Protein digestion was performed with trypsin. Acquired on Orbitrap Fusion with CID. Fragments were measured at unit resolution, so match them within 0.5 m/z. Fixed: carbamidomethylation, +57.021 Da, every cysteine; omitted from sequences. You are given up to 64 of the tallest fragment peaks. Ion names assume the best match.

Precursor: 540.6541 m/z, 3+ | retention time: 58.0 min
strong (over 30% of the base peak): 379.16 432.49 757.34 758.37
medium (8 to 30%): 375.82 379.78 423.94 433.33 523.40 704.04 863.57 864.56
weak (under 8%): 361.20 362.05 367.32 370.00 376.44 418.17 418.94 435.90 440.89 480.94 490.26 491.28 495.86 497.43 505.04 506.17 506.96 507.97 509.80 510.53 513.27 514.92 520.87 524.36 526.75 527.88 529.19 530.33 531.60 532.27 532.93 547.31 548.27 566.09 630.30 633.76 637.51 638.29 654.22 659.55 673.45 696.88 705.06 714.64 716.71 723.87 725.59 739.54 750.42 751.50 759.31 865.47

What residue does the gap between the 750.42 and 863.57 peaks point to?
The separation is 113.15, consistent with leucine or isoleucine (L/I) at residue mass 113.08.

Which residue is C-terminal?
Arginine, i.e. R.

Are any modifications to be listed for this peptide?
Negative.

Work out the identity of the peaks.
490.26	y4
757.34	y7 +PLG
379.16	y7++
435.90	y8++ +L
704.04	y13++
523.40	b5
750.42	b7 +NL
375.82	b7++
863.57	b8 +L
432.49	b8++
480.94	b9++ +P
630.30	b12++ +LGE
524.36	b5 13C
751.50	b7 13C

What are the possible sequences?
GRPLVNLLPLGEGER (secure, 99%)